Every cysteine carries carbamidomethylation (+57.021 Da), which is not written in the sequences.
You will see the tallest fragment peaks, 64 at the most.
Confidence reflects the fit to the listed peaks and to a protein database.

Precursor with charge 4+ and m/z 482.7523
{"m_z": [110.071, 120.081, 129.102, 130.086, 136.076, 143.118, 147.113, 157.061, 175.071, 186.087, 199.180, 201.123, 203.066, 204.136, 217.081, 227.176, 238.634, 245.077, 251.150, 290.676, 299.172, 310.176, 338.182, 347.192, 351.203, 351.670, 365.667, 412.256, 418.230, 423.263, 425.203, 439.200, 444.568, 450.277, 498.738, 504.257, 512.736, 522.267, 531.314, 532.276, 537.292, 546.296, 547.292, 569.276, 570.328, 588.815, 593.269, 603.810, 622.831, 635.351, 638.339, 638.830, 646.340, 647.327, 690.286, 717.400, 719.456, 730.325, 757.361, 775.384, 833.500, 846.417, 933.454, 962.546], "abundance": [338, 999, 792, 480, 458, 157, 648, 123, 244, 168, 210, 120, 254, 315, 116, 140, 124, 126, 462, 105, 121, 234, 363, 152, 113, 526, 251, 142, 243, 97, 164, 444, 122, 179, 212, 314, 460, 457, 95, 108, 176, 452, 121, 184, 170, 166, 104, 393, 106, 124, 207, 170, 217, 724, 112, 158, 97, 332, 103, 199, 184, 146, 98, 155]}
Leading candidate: LHSPSLSDEENLRVFGK
Certainty: 99%
Runners-up: none
PTMs: none
Elemental formula: C84H134N24O28
Monoisotopic mass: 1926.9799 Da
Mass error: +0.1 ppm
Order not shown by the fragments: L1-H2, P4-S5, L12-V14
Labelled peaks:
147.113,y1 +K
204.136,y2 +G
351.203,y3 +F
719.456,y6 +LRV
833.500,y7 +N
962.546,y8 +E
546.296,y9²⁺ +E
603.810,y10²⁺ +D
647.327,y11²⁺ +S
251.150,b2 +LH
338.182,b3 +S
522.267,b5 +PS
635.351,b6 +L
129.102,y1-H2O
130.086,y1-NH3
537.292,y9-H2O²⁺
504.257,b5-H2O
175.071,internal-SD-CO
201.123,internal-SL
203.066,internal-SD
217.081,internal-DE-CO
245.077,internal-DE
110.071,immonium H
120.081,immonium F

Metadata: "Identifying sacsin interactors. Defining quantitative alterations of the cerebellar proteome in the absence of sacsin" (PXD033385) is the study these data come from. The study covers Homo sapiens and Mus musculus. Enzyme used for proteolysis: trypsin. For these spectra the fragmentation method was HCD.